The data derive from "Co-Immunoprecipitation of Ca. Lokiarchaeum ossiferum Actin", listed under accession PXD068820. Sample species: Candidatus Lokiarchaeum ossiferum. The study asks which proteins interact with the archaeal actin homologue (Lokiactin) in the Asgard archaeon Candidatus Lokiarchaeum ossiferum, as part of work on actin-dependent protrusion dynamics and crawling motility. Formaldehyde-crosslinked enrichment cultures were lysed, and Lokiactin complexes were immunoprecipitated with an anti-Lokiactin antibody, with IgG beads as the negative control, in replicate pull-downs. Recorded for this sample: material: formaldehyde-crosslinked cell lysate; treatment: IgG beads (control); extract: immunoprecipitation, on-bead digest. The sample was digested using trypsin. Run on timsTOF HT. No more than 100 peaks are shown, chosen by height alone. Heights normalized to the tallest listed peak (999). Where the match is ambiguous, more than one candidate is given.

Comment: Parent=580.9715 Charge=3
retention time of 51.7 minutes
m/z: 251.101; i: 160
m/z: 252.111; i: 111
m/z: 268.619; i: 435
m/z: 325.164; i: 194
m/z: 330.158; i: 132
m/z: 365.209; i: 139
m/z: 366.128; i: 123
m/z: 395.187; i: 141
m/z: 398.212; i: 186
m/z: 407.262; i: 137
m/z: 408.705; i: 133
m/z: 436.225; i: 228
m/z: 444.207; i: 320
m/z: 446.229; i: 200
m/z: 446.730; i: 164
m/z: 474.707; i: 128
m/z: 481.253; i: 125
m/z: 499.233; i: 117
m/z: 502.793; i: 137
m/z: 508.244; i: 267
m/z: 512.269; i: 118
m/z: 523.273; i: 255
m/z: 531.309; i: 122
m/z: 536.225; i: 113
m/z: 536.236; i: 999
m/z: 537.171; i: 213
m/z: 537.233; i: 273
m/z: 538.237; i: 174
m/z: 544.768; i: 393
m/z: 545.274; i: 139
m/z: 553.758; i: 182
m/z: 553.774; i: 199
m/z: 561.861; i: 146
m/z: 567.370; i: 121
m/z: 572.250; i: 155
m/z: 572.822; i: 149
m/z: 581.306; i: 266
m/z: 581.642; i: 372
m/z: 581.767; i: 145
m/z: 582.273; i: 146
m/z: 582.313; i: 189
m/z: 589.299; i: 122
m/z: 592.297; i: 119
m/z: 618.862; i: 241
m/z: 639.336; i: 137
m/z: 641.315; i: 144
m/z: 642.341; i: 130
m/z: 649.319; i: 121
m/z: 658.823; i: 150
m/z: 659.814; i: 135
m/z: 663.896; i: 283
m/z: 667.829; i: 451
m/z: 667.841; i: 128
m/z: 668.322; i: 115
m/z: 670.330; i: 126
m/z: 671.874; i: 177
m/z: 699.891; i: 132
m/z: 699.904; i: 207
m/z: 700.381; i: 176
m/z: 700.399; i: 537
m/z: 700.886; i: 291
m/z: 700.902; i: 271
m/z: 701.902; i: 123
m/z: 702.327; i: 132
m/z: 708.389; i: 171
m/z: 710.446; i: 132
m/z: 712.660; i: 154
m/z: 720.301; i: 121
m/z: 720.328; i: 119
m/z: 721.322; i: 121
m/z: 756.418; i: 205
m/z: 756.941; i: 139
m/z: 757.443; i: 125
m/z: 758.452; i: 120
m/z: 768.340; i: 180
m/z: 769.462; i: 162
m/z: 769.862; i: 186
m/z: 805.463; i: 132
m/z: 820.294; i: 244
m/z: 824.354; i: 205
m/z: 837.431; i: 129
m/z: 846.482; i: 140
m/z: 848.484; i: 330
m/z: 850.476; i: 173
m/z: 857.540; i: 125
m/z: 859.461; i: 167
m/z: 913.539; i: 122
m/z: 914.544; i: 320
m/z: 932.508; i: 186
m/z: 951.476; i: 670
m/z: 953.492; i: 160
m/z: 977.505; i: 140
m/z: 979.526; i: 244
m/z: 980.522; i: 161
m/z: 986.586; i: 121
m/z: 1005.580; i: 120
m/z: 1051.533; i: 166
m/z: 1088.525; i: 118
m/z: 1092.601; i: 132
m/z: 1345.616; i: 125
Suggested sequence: HNFHILENTIDFIK
Estimated confidence: 0.99
Mods: none
Bond coverage: 8 of 13
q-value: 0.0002
Protein's organism: Candidatus Lokiarchaeum
Precursor neutral mass: 1739.893 Da
Fragment assignments: 252.111 -> b2 | 268.619 -> b4^2 | 325.164 -> b5^2 | 407.262 -> y3 | 444.207 -> internal-NTID | 446.229 -> b7^2 | 446.730 -> b7^2 iso1 | 481.253 -> y8-H2O^2 | 508.244 -> a4 | 536.236 -> b4 | 544.768 -> b9-H2O^2 | 545.274 -> b9-H2O^2 iso1 | 553.774 -> b9^2 | 649.319 -> b5 | 658.823 -> b11-H2O^2 | 667.829 -> b11^2 | 671.874 -> y11^2 | 850.476 -> y7 | 979.526 -> y8 | 980.522 -> y8 iso1 | 1088.525 -> b9-H2O | 1092.601 -> y9